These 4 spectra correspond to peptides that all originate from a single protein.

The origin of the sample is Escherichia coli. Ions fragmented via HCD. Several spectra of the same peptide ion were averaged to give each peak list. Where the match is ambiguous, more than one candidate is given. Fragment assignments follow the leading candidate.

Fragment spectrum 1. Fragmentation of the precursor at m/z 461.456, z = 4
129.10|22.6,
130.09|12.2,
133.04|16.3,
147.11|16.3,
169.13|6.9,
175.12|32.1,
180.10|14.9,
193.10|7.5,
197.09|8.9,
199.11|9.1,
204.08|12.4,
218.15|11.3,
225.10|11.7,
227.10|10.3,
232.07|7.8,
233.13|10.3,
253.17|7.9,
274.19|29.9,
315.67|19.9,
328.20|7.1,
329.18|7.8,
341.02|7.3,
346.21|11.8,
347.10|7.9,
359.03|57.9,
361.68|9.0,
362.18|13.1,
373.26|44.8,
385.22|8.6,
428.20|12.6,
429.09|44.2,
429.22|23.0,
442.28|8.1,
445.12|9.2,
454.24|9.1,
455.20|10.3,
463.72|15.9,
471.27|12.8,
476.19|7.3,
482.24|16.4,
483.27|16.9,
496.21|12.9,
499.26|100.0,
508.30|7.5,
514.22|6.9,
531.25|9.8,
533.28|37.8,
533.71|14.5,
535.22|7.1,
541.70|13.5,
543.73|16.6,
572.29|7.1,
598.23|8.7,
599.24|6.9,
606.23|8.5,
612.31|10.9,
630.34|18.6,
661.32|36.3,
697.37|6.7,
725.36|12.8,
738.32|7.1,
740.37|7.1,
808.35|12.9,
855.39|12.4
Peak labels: 147.11 = y1; 218.15 = y2; 346.21 = y3; 483.27 = y4; 612.31 = y5; 740.37 = y6; 855.39 = y7; 428.20 = y7++; 463.72 = y8++; 543.73 = y9++; 385.22 = b3; 499.26 = b4; 129.10 = y1-H2O; 130.09 = y1-NH3; 328.20 = y3-H2O; 329.18 = y3-NH3; 361.68 = y6-H2O++; 362.18 = y6-NH3++; 535.22 = y9-NH3++; 253.17 = b2-NH3; 482.24 = b4-NH3; 471.27 = a4; 347.10 = C[Carbamidomethyl]AD internal; 133.04 = imm(C(cam))
Peptide call: LRDNPE[Dioxidation]C[Carbamidomethyl]ADQEHQAK - 99%

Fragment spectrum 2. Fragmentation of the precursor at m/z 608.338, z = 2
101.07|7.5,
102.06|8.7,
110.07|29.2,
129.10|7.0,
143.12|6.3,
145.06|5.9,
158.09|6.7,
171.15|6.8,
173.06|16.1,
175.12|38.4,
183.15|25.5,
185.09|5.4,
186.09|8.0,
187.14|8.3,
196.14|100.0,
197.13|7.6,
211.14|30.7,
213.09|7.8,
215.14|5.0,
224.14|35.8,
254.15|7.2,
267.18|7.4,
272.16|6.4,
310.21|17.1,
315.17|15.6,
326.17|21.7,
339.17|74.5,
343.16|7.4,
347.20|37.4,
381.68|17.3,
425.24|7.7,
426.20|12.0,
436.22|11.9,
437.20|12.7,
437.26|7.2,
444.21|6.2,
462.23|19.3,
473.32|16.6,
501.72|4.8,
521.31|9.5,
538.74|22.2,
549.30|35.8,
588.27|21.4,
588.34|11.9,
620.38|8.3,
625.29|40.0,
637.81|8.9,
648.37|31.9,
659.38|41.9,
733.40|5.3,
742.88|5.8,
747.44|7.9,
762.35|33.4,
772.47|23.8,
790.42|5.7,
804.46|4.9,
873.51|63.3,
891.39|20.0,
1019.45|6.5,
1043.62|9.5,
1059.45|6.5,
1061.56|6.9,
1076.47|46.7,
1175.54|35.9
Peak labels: 175.12 = y1; 473.32 = y4; 588.34 = y5; 659.38 = y6; 772.47 = y7; 873.51 = y8; 437.26 = y8++; 1043.62 = y10; 173.06 = b1; 343.16 = b3; 444.21 = b4; 158.09 = y1-NH3; 426.20 = b4-H2O; 145.06 = a1; 315.17 = a3; 254.15 = GIT-H2O internal; 272.16 = GIT internal; 102.06 = imm(E)
Peptide call: [Carbamyl]-EGITIADAVKR - 99%

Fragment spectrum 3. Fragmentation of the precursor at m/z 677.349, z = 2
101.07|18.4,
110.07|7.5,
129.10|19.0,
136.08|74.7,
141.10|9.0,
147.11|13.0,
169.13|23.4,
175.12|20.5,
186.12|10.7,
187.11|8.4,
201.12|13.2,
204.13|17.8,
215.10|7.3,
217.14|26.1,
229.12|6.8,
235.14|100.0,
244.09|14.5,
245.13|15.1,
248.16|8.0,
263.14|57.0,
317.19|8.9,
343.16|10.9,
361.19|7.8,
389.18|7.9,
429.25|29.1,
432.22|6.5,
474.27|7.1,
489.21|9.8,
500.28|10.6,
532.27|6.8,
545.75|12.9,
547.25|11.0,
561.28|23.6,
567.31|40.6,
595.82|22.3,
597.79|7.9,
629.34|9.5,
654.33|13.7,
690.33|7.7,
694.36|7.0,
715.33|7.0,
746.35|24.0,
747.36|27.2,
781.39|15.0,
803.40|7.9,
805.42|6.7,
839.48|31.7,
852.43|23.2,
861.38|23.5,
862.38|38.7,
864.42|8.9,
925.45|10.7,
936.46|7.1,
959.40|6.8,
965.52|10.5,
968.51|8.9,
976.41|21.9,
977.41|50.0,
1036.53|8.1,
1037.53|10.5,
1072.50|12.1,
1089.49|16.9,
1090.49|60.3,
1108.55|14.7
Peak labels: 147.11 = y1; 204.13 = y2; 429.25 = y4; 500.28 = y5; 694.36 = y6; 781.39 = y7; 852.43 = y8; 965.52 = y9; 567.31 = y11++; 595.82 = y12++; 389.18 = b4; 925.45 = b9; 129.10 = y1-H2O; 186.12 = y2-H2O; 187.11 = y2-NH3; 361.19 = a4; 101.07 = imm(Q); 110.07 = imm(H); 136.08 = imm(Y)
Peptide call: YGPALASH[Carbamidomethyl]APQGK - 99%

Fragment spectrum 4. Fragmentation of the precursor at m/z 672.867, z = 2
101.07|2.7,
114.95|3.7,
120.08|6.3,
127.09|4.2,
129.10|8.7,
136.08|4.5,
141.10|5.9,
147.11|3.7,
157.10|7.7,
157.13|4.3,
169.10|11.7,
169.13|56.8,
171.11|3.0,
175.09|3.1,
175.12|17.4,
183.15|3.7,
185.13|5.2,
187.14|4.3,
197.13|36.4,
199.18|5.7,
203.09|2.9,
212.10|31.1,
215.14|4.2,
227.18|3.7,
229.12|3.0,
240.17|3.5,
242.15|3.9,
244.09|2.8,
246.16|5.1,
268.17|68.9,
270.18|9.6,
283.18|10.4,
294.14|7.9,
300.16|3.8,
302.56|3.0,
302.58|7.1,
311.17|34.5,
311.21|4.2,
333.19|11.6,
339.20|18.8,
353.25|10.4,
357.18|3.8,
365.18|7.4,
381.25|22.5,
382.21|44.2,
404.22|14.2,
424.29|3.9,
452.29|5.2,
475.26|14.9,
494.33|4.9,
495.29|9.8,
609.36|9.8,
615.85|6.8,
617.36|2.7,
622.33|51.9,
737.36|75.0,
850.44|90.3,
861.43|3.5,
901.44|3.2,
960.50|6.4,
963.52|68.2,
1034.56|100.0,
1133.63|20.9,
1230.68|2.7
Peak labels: 175.12 = y1; 246.16 = y2; 333.19 = y3; 404.22 = y4; 475.26 = y5; 622.33 = y6; 737.36 = y7; 850.44 = y8; 963.52 = y9; 1034.56 = y10; 1133.63 = y11; 1230.68 = y12; 615.85 = y12++; 212.10 = b2; 311.17 = b3; 382.21 = b4; 495.29 = b5; 283.18 = a3; 157.13 = AL-CO internal; 169.13 = PV-CO internal; 171.11 = VA internal; 185.13 = AL internal; 197.13 = PV internal; 199.18 = LL-CO internal; 227.18 = LL internal; 229.12 = LD internal; 268.17 = PVA internal; 381.25 = PVAL internal; 494.33 = PVALL internal; 609.36 = PVALLD internal; 120.08 = imm(F)
Peptide call: [Carbamyl]-APVALLDFAASAR - 99%

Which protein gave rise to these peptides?
Phosphoribosylformylglycinamidine synthase (purL, P15254).

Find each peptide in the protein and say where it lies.
YGPALASHAPQGK (61-73), EGITIADAVKR (629-639), APVALLDFAASAR (701-713), LRDNPECADQEHQAK (995-1009).

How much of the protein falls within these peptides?
4% coverage, from 52 of 1295 residues.